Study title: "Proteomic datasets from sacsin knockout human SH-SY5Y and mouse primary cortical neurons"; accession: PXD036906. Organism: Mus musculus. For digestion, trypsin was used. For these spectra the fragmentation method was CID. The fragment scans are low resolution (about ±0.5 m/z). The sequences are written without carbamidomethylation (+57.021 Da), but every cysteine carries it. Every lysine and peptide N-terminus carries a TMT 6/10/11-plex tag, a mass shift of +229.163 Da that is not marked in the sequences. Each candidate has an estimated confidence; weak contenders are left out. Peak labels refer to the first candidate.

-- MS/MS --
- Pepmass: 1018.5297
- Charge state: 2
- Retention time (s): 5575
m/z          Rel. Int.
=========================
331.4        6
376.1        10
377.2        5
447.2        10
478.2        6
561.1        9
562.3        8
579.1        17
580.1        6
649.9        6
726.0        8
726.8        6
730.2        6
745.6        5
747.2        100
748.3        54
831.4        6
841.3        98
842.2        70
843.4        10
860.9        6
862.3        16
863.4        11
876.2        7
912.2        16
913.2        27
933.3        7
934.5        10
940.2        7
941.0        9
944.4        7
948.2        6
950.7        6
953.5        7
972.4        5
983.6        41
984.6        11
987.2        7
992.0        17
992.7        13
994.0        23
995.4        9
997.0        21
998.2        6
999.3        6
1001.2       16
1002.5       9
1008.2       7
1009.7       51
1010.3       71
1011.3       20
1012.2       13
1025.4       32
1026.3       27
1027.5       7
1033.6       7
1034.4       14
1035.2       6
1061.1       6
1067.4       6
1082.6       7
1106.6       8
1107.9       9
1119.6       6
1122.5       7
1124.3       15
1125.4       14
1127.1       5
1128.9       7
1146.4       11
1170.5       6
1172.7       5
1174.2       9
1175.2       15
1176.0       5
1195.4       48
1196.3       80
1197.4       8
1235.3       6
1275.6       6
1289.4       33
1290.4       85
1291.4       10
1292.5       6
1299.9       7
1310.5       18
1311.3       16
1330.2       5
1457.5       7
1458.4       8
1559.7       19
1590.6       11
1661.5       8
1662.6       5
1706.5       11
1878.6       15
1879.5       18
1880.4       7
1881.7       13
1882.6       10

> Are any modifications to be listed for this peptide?
No, there is none to report.

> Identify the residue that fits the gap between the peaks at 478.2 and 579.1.
The gap amounts to 100.9; the matching residue is threonine (T) at residue mass 101.0.

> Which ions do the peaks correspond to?
747.2: y4 | 841.3: b5 | 1010.3: parent-NH3^2+ | 748.3: y4 13C | 1009.7: parent-H2O^2+ | 1195.4: y8 | 1289.4: b9 | 1025.4: y6 | 1310.5: y9 | 579.1: b3 | 862.3: y5 | 912.2: b6 | 1124.3: y7 | 863.4: y5 13C | 1146.4: a8 | 376.1: y1 | 447.2: y2 | 561.1: b3-H2O or y3 | 1008.2: y6-NH3 | 730.2: y4-NH3 | 478.2: b2 | 580.1: b3 13C

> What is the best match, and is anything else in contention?
TFTFDAVYDWNAK
ID confidence: 99%